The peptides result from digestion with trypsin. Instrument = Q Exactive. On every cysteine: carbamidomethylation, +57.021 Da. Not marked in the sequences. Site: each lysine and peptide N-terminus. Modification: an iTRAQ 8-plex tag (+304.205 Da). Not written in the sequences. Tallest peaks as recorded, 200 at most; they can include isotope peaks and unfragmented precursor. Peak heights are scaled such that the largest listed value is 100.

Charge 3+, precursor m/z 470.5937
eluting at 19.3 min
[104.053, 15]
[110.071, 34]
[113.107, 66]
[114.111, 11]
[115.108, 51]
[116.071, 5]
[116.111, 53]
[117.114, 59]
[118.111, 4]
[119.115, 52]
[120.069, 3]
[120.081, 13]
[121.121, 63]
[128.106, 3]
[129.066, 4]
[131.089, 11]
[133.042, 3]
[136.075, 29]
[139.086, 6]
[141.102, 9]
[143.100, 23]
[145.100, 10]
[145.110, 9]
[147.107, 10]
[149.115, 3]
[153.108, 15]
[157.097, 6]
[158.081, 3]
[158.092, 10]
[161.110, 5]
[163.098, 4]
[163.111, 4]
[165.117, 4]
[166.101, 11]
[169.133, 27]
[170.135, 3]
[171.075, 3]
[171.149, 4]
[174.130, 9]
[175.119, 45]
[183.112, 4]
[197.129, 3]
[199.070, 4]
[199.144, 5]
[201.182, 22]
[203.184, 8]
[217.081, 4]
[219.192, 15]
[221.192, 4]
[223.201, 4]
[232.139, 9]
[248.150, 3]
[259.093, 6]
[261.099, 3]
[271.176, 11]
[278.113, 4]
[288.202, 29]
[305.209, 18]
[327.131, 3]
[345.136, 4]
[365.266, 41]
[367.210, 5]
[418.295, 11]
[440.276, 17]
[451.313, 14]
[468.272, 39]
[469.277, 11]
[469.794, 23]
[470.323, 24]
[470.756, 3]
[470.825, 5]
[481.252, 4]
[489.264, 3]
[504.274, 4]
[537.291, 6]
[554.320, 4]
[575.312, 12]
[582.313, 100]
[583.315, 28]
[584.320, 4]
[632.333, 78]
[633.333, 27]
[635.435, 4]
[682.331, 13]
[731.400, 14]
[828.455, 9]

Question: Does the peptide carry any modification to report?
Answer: No, none.

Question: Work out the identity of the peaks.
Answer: y1 +R (175.119), y2 +L (288.202), y4 +SE (504.274), y5 +A (575.312), y6 +G (632.333), y7 +V (731.400), y8 +P (828.455), b1 +Y (468.272), b2 +N (582.313), y1-NH3 (158.092), y2-NH3 (271.176), a1 (440.276), a2 (554.320), internal GA (129.066), internal VG (157.097), internal PV-CO (169.133), internal PV (197.129), internal SE-H2O (199.070), internal SE (217.081), internal GASE (345.136), immonium Y (136.075), cleaved tag (305.209), reporter ion (113.107), reporter ion (114.111), reporter ion (115.108), reporter ion (116.111), reporter ion (117.114), reporter ion (118.111), reporter ion (119.115), reporter ion (121.121), internal PV-CO isotope (170.135), b1 isotope (469.277), b2 isotope (583.315), b2 2nd isotope (584.320), y6 isotope (633.333)

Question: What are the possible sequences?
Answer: YNPVGASELR - 0.99

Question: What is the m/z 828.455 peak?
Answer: m/z 828.455 is y8: the last 8 residues (PVGASELR), charge 1+.

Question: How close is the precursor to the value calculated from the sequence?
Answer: The theoretical m/z is 470.5945, which gives an error of -1.7 ppm.

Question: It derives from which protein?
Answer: AMP deaminase (AMPD1, A0A8K0ZDH7), residues 468 to 477.

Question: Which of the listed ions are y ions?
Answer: y1, y2, y4, y5, y6, y7 and y8.